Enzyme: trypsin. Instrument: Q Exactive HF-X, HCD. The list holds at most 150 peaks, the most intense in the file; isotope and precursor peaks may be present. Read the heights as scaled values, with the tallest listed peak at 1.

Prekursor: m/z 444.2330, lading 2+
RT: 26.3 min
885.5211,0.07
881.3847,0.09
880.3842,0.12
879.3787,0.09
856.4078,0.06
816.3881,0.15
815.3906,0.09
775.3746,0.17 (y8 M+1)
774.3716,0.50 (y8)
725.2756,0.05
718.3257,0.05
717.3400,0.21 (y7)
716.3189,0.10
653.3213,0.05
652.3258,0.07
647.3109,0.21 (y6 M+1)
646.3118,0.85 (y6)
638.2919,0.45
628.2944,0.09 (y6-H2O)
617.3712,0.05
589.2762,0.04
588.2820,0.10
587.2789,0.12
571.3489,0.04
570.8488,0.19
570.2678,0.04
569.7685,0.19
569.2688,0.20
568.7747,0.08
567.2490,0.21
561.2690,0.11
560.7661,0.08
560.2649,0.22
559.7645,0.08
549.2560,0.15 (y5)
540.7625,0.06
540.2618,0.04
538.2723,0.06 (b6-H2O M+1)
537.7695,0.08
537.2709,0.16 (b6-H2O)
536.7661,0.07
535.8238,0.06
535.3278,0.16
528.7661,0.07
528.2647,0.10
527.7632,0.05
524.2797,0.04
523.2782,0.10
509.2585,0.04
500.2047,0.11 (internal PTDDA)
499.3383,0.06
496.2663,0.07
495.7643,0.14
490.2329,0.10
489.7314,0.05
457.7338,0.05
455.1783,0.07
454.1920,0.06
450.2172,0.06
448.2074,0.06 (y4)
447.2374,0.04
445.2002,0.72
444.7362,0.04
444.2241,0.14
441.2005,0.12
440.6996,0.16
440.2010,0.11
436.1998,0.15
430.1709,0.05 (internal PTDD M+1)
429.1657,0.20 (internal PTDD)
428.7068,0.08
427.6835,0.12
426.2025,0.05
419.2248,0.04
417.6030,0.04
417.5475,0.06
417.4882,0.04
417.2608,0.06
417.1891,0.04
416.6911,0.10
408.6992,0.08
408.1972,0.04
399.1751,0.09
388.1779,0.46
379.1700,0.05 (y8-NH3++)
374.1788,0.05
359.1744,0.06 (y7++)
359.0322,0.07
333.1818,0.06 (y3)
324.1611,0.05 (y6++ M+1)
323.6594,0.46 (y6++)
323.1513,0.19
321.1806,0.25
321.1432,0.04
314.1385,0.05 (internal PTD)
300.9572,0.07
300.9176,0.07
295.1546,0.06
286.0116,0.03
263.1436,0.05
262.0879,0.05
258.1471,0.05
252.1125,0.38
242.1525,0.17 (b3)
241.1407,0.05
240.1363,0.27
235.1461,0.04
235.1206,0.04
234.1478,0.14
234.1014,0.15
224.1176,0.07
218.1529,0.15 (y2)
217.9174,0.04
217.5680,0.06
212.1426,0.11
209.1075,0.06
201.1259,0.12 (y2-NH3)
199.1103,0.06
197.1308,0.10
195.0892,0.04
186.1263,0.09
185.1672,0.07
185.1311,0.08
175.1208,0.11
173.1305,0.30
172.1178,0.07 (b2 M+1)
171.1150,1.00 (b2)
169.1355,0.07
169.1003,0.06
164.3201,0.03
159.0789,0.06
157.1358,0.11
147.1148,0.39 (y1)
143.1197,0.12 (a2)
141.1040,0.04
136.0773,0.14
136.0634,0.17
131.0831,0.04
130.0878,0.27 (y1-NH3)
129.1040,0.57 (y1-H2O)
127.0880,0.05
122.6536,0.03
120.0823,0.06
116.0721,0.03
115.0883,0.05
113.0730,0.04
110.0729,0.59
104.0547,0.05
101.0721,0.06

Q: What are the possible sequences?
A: LGAPTDDAK (0.99)

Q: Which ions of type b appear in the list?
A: b2 and b3.

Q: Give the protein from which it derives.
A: Bifunctional glycosyltransferase family 2 protein/CDP-glycerol:glycerophosphate glycerophosphotransferase (KIJ07_03210, A0ABS7V2Z5, Leuconostoc gelidum), residues 606 to 614; it is shared, with other genes numbering 1.

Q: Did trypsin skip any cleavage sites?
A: Zero.

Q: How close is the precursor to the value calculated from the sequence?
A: Theoretical m/z 444.2271; mass error +13.3 ppm.